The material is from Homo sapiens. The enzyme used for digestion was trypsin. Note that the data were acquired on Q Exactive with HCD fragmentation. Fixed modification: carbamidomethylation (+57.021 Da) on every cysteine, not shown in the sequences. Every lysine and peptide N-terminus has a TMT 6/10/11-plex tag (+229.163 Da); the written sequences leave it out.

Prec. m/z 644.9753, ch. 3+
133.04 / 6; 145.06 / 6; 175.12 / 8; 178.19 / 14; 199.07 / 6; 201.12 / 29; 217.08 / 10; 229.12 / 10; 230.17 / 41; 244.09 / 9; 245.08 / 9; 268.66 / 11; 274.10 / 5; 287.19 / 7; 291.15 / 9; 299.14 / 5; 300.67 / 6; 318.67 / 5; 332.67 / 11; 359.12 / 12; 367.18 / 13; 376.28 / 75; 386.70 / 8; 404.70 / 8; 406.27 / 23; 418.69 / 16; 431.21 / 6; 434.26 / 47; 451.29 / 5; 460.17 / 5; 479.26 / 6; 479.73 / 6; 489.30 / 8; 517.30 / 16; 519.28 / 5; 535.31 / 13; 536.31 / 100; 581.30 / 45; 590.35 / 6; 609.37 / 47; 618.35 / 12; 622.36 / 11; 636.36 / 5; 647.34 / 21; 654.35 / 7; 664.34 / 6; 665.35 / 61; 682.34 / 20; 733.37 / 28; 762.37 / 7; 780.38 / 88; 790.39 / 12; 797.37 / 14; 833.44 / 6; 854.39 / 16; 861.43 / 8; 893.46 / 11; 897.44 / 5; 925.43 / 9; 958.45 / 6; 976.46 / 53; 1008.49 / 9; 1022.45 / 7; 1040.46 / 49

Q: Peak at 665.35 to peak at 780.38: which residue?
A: A residue mass of 115.03, that of aspartate (D), matches the observed gap of 115.03.

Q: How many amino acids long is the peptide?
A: 13 residues.

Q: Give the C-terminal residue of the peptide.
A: K = lysine.

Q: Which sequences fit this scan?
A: GFM[Oxidation]TN[Deamidated]GADIDECK - 99%

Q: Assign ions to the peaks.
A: 376.28 = y1, 536.31 = y2, 268.66 = y2^2, 665.35 = y3, 780.38 = y4, 893.46 = y5, 1008.49 = y6, 287.19 = b1, 434.26 = b2, 581.30 = b3, 682.34 = b4, 797.37 = b5, 854.39 = b6, 925.43 = b7, 1040.46 = b8, 519.28 = y2-NH3, 647.34 = y3-H2O, 762.37 = y4-H2O, 517.30 = b3-CH4SO, 618.35 = b4-CH4SO, 664.34 = b4-H2O, 733.37 = b5-CH4SO, 790.39 = b6-CH4SO, 861.43 = b7-CH4SO, 976.46 = b8-CH4SO, 1022.45 = b8-H2O, 406.27 = a2, 654.35 = a4, 897.44 = a7, 199.07 = internal TN[Deamidated]-H2O, 201.12 = internal DI-CO, 217.08 = internal TN[Deamidated], 229.12 = internal DI, 244.09 = internal N[Deamidated]GA, 245.08 = internal DE, 274.10 = internal TN[Deamidated]G, 359.12 = internal N[Deamidated]GAD, 133.04 = immonium C(cam), 230.17 = whole tag

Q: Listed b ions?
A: b1, b2, b3, b4, b5, b6, b7 and b8.

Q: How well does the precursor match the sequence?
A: Theoretical m/z 644.9743; mass error +1.6 ppm.